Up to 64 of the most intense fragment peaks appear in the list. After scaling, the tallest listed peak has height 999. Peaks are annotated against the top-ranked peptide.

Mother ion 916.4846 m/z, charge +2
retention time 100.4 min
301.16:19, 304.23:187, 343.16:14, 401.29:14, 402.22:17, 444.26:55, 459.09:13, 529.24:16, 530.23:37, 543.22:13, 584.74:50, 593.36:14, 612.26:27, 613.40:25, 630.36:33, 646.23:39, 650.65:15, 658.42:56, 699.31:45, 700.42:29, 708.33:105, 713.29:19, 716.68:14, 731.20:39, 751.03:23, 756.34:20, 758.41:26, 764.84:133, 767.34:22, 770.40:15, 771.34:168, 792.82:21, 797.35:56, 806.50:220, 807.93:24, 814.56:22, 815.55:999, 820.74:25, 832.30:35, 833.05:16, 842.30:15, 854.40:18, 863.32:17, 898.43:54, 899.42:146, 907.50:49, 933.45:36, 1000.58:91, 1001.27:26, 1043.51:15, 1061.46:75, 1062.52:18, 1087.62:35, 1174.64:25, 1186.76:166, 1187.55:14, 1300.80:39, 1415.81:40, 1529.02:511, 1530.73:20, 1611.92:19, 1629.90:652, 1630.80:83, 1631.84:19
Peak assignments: 304.23 y3, 646.23 y6, 832.30 y8, 933.45 y9, 1061.46 y10, 1174.64 y11, 530.23 b4, 658.42 b5, 771.34 b6, 899.42 b7, 1000.58 b8, 1087.62 b9, 1186.76 b10, 1300.80 b11, 1415.81 b12, 1529.02 b13, 1629.90 b14, 814.56 y8-H2O, 1611.92 b14-H2O, 630.36 a5, 907.50 precursor-H2O²⁺, 1062.52 y10+i, 1630.80 b14+i
Top candidate: [TMT6plex]-ATGAQIQTSVNDITPS, very strong, 99%
Modifications: a TMT 6/10/11-plex tag on the N-terminus
Mass error: +1.1 ppm
Explained intensity: 52%
Backbone bonds with an ion: 11 of 15
Protein match: T-complex protein 1 subunit eta (PAPYR_10108, A0ABQ8U6R9)
Residues: 303-318
Protein's organism: Paratrimastix pyriformis
Measured neutral mass: 1830.955 Da
Specificity: one end was not made by the enzyme
Residues the ladder does not order: A1-A4, P15-S16

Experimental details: This sample is of Paratrimastix pyriformis origin. Experimental condition: material: cells; tmt channels: differential centrifugation subcellular fractions (LOPIT). The enzyme used for digestion was trypsin. Acquisition: CID on Orbitrap Fusion. Fragment tolerance: 0.5 m/z.